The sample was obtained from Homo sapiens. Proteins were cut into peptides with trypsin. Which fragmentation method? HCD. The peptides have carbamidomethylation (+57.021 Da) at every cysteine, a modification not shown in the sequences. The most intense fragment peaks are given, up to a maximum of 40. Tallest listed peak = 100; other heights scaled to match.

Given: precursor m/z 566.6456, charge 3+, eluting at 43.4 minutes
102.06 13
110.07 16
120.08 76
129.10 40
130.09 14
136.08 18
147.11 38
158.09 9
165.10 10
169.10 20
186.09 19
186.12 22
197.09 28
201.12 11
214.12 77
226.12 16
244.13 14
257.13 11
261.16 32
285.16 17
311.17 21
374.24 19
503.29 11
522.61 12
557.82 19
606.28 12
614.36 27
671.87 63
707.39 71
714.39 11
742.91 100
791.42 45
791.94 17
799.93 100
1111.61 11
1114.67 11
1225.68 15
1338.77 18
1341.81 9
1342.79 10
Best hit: VNAADIENRVLELNK
ID confidence: 99%
Modified residues: none
Precursor error: +2.5 ppm
Intensity explained: 71%
Protein: Tyrosine-protein phosphatase non-receptor type 6 (PTPN6, P29350)
Protein positions: 218-232
Observed mass: 1696.915 Da
Peak assignments:
- immonium E, 102.06
- y1-H2O, 129.10
- y1-NH3, 130.09
- y1, 147.11
- int(NA-CO), 158.09
- int(NA), 186.09
- a2, 186.12
- b2-NH3, 197.09
- b2, 214.12
- y2-NH3, 244.13
- int(NAA), 257.13
- y2, 261.16
- b3, 285.16
- y3, 374.24
- y4, 503.29
- y9²⁺, 557.82
- y10²⁺, 614.36
- y11²⁺, 671.87
- y12²⁺, 707.39
- y13²⁺, 742.91
- y14-NH3²⁺, 791.42
- y14²⁺, 799.93